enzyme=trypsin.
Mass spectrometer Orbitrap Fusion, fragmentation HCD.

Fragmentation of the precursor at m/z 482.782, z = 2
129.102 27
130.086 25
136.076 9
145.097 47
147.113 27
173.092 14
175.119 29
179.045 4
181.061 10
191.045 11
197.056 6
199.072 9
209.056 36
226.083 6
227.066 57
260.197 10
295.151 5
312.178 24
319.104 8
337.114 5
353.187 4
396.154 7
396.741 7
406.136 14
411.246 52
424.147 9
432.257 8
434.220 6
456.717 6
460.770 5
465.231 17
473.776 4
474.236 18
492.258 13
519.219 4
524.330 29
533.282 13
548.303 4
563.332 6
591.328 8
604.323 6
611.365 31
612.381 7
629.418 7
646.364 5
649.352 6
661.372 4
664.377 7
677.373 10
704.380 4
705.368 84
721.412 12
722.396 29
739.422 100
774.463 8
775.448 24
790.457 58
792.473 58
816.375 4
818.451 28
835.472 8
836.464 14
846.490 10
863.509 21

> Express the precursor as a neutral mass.
The value is 963.549 Da, the product of (m/z − 1.00728) and 2.

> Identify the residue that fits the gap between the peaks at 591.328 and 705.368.
The spacing of 114.040 matches asparagine (N), whose residue mass is 114.043.

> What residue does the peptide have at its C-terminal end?
The residue is lysine (K).

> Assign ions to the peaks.
147.113: y1 +K | 260.197: y2 +L | 792.473: y6 | 396.741: y6^2+ | 863.509: y7 +A | 432.257: y7^2+ | 173.092: b2 +TA | 492.258: b4 +YR | 591.328: b5 +V | 705.368: b6 +N | 353.187: b6^2+ | 818.451: b7 +L | 129.102: y1-H2O | 130.086: y1-NH3 | 612.381: y5-NH3 | 775.448: y6-NH3 | 846.490: y7-NH3 | 145.097: a2 | 563.332: a5 | 677.373: a6 | 790.457: a7 | 473.776: parent-H2O^2+ | 533.282: int YRVN | 136.076: Imm-Y

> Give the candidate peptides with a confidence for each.
TAYRVNLK
Certainty: 99%